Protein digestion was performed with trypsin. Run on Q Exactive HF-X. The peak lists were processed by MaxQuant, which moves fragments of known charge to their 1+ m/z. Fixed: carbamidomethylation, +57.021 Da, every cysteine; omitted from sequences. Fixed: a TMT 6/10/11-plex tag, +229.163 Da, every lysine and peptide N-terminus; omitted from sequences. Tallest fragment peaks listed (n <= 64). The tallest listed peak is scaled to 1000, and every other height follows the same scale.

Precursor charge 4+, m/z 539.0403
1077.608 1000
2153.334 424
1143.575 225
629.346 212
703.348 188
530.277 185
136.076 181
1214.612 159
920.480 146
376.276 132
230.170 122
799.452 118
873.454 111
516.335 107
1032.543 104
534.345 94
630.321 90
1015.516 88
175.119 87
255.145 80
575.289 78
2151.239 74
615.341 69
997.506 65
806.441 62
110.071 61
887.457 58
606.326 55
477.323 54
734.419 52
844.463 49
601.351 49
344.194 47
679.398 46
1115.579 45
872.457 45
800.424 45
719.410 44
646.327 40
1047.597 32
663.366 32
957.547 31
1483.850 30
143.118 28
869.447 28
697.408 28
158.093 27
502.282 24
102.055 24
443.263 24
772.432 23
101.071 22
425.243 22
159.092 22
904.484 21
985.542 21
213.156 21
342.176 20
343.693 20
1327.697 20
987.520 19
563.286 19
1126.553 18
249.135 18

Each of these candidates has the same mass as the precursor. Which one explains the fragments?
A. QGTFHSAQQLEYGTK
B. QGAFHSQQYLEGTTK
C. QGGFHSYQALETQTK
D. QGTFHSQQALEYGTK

D = QGTFHSQQALEYGTK.

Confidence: 0.99
Peak annotations:
* 1143.575 = b8
* 136.076 = imm(Y)
* 1214.612 = b9
* 376.276 = y1
* 230.170 = intact tag
* 516.335 = y3-18
* 534.345 = y3
* 1015.516 = b7
* 997.506 = b7-18
* 110.071 = imm(H)
* 887.457 = b6
* 477.323 = y2
* 679.398 = y4-18
* 1115.579 = a8
* 800.424 = b5
* 663.366 = b4
* 869.447 = b6-18
* 697.408 = y4
* 102.055 = imm(E)
* 772.432 = a5
* 101.071 = imm(Q)
* 1327.697 = b10
* 987.520 = a7
* 563.286 = b8-18^2
* 1126.553 = b8-17